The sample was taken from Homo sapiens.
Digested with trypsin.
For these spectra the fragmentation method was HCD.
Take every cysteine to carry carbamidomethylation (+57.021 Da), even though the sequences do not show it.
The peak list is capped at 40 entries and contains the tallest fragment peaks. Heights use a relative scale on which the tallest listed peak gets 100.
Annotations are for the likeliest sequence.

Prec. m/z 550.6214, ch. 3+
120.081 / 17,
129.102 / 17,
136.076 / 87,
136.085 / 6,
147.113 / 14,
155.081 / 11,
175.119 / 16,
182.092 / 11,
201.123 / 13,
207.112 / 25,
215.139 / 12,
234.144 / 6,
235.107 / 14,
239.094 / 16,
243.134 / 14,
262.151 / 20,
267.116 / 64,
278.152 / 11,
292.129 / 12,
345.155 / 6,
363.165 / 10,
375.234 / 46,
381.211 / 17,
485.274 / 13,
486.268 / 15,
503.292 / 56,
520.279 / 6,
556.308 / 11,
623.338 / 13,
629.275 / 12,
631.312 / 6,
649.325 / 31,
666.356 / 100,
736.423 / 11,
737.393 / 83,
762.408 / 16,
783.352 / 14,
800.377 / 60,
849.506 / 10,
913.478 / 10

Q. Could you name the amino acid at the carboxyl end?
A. Residue: arginine (R).

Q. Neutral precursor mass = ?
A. The m/z less the proton mass (1.00728), all multiplied by 3, is 1648.842 Da.

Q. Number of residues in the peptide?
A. Residues: 14.

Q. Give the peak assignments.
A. {"immonium Y": 136.076, "y1": 175.119, "internal LS": 201.123, "internal AY-28": 207.112, "internal LE-28": 215.139, "internal AY": 235.107, "internal LE": 243.134, "y2": 262.151, "internal YQ": 292.129, "internal AYQ": 363.165, "y3": 375.234, "b4": 485.274, "y4-17": 486.268, "y4": 503.292, "b5": 556.308, "y5-17": 649.325, "y5": 666.356, "y6": 737.393, "b7-17": 783.352, "b7": 800.377}

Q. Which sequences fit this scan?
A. [Carbamyl]-KLEAAEDIAYQLSR [very strong, 99%]

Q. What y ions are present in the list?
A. y1, y2, y3, y4, y5 and y6.